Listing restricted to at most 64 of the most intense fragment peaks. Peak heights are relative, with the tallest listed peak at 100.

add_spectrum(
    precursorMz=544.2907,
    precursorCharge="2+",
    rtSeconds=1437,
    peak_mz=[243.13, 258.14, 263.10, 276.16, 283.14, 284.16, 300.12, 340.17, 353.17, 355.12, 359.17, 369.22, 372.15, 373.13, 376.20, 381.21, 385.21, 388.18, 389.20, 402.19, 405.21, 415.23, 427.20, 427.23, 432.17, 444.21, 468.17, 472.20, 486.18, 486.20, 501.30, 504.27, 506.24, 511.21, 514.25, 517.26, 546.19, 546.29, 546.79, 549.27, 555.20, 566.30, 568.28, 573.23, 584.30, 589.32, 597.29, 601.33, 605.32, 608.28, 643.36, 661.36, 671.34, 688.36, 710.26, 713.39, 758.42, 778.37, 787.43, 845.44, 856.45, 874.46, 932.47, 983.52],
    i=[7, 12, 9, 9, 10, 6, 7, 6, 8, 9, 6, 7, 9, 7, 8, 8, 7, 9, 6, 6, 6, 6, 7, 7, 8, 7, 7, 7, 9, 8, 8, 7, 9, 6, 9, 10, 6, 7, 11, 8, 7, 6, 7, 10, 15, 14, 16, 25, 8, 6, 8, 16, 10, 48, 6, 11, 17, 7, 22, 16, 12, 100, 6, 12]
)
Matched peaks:
* 276.16 = y(2) +TR
* 405.21 = y(3) +E
* 504.27 = y(4) +V
* 601.33 = y(5) +P
* 688.36 = y(6) +S
* 787.43 = y(7) +V
* 874.46 = y(8) +S
* 584.30 = b(6)
* 388.18 = y(3)-NH3
* 671.34 = y(6)-NH3
* 385.21 = y(7)-H2O^2+
* 856.45 = y(8)-H2O
* 283.14 = b(3)-H2O
* 566.30 = b(6)-H2O
* 284.16 = internal-VSP
Matches:
1. NVSVSPVETR (confidence 0.99)
Chemical formula: C45H78N14O17; Calculated mass: 1086.5669 Da; Cleavages seen: 7 of 9; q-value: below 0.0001; Observed mass: 1086.567 Da; Residues whose order the peaks leave open: N1-V2, T9-R10

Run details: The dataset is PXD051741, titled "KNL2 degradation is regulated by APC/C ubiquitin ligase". Sample species: Arabidopsis thaliana. Experimental condition: extract: IgG bead affinity purification, in-gel tryptic digest. The peptides come from proteins digested with trypsin. Which instrument? maXis.